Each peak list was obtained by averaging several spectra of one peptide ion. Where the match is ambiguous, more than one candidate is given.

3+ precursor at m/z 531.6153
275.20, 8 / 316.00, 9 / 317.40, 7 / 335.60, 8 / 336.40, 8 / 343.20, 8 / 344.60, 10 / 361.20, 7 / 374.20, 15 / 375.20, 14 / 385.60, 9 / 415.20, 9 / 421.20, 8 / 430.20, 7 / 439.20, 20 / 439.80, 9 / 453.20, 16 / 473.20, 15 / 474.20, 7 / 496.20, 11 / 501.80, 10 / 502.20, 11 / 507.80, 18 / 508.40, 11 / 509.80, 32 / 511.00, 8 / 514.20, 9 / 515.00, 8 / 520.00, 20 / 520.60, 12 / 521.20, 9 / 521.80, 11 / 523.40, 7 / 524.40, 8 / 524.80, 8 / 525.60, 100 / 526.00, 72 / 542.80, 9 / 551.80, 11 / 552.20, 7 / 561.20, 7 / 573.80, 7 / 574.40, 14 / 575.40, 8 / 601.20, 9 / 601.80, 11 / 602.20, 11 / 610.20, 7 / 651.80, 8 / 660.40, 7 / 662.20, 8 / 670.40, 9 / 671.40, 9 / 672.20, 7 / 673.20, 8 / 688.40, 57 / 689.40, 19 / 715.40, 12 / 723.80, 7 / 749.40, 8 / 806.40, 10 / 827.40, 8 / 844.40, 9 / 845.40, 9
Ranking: {"TKEGM(+15.99)VSGVNTVVQK": 0.99}
PTMs: oxidation on M5; Monoisotopic mass: 1591.8240 Da; Bonds covered: 8 of 14
Marked peaks:
275.20, 8 (y2) / 316.00, 9 (?) / 317.40, 7 (?) / 335.60, 8 (?) / 336.40, 8 (?) / 343.20, 8 (?) / 344.60, 10 (?) / 361.20, 7 (?) / 374.20, 15 (y3) / 375.20, 14 (?) / 385.60, 9 (?) / 415.20, 9 (?) / 421.20, 8 (?) / 430.20, 7 (?) / 439.20, 20 (?) / 439.80, 9 (?) / 453.20, 16 (b9²⁺) / 473.20, 15 (y4) / 474.20, 7 (?) / 496.20, 11 (?) / 501.80, 10 (?) / 502.20, 11 (?) / 507.80, 18 (?) / 508.40, 11 (?) / 509.80, 32 (?) / 511.00, 8 (?) / 514.20, 9 (?) / 515.00, 8 (?) / 520.00, 20 (?) / 520.60, 12 (?) / 521.20, 9 (?) / 521.80, 11 (?) / 523.40, 7 (?) / 524.40, 8 (?) / 524.80, 8 (?) / 525.60, 100 (p-H2O³⁺) / 526.00, 72 (?) / 542.80, 9 (?) / 551.80, 11 (?) / 552.20, 7 (?) / 561.20, 7 (?) / 573.80, 7 (?) / 574.40, 14 (y5) / 575.40, 8 (?) / 601.20, 9 (?) / 601.80, 11 (?) / 602.20, 11 (?) / 610.20, 7 (?) / 651.80, 8 (?) / 660.40, 7 (?) / 662.20, 8 (?) / 670.40, 9 (y6-H2O) / 671.40, 9 (?) / 672.20, 7 (?) / 673.20, 8 (?) / 688.40, 57 (y6) / 689.40, 19 (y6 isotope) / 715.40, 12 (?) / 723.80, 7 (b14²⁺) / 749.40, 8 (b7) / 806.40, 10 (b8) / 827.40, 8 (?) / 844.40, 9 (y8) / 845.40, 9 (?)

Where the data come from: Species sampled: Danio rerio. Peptides were fragmented with CID. Fragments were measured at unit resolution, so match them within 0.5 m/z.